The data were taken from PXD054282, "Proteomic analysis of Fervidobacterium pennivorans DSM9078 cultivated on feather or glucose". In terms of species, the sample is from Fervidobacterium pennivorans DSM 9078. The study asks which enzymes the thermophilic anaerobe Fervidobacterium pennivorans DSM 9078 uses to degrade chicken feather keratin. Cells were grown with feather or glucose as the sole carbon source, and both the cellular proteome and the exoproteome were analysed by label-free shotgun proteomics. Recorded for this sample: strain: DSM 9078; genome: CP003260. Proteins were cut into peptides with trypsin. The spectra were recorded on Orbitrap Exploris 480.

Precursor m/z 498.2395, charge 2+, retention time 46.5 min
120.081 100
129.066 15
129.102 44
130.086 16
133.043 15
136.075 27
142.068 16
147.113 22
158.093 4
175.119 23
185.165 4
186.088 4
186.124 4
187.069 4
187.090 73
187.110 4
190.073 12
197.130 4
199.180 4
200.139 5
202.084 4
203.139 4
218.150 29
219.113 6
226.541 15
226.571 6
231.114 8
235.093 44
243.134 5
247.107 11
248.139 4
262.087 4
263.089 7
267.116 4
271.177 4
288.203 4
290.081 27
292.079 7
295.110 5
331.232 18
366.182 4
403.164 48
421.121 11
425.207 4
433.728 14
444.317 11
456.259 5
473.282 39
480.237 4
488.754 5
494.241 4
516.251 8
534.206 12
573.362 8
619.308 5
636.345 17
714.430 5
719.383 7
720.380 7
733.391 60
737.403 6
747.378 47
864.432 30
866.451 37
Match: MMC[Carbamidomethyl]ELIAK (0.99)
Chemical formula: C41H74N10O12S3 | Precursor mass error: -0.5 ppm | Share of listed intensity explained: 38% | Backbone bonds with an ion: 7 of 7 | Precursor neutral mass: 994.464 Da | Order not shown by the fragments: none
Fragment matches:
147.113	y1
218.150	y2
331.232	y3
444.317	y4
573.362	y5
733.391	y6
864.432	y7
263.089	b2
129.102	y1-H2O
130.086	y1-NH3
200.139	y2-H2O
235.093	a2
403.164	int(C[Carbamidomethyl]EL)
421.121	int(MC[Carbamidomethyl]E)
516.251	int(C[Carbamidomethyl]ELI)
534.206	int(MC[Carbamidomethyl]EL)
133.043	Imm-C(cam)